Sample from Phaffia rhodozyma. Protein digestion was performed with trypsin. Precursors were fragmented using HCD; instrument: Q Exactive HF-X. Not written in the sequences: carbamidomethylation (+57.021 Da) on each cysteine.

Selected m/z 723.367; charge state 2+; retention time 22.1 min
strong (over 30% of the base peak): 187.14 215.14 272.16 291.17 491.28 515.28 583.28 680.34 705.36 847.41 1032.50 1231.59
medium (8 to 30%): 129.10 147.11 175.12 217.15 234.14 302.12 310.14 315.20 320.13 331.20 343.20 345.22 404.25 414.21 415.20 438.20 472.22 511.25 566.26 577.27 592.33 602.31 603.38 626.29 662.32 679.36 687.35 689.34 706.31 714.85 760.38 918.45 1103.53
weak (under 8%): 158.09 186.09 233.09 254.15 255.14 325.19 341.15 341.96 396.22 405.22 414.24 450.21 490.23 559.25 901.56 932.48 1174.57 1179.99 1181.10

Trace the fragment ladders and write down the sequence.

The precursor is at m/z 723.367, its charge is 2+, and its neutral mass is 1444.719 Da.

y series, reading in from the C-terminus, initial value water plus a proton (19.018):
y1 147.11: +128.09 = K
y2 234.14: +87.03 = S
y3 331.20: +97.06 = P
y5 515.28: +184.08 = possibly P + S (order not shown)
y6 602.31: +87.03 = S
y7 689.34: +87.03 = S
y8 760.38: +71.04 = A
y9 847.41: +87.03 = S
y10 918.45: +71.04 = A
y11 1032.50: +114.05 = N
y12 1103.53: +71.03 = A
y13 1174.57: +71.04 = A
y14 1231.59: +57.02 = G
Delta (MH+ - last y): 214.14 = possibly L/I + T (order not shown)

From a start of one proton (1.007), the b ions read from the N-terminal end:
b2 215.14: +214.13 = possibly L/I + T (order not shown)
b3 272.16: +57.02 = G
b4 343.20: +71.04 = A
b5 414.24: +71.04 = A

Putting the steps together: <214.13>GAANASASS<184.08>PSK. This is not a full sequence.

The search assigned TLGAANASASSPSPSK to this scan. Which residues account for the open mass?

TL weighs 214.132, for the gap of 214.13.
PS weighs 184.085, for the gap of 184.08.
Total: 1444.716 Da calculated, 1444.719 Da from the precursor.

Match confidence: almost certain
Assigned peaks: 129.10 y1-18 | 147.11 y1 | 158.09 AN-28 internal | 186.09 AN internal | 187.14 a2 | 215.14 b2 | 234.14 y2 | 254.15 b3-18 | 272.16 b3 | 315.20 a4 | 325.19 b4-18 | 331.20 y3 | 343.20 b4 | 396.22 b5-18 | 414.24 b5 | 511.25 b6-17 | 515.28 y5 | 602.31 y6 | 689.34 y7 | 714.85 prec-17(2+) | 760.38 y8 | 847.41 y9 | 918.45 y10 | 1032.50 y11 | 1103.53 y12 | 1174.57 y13 | 1231.59 y14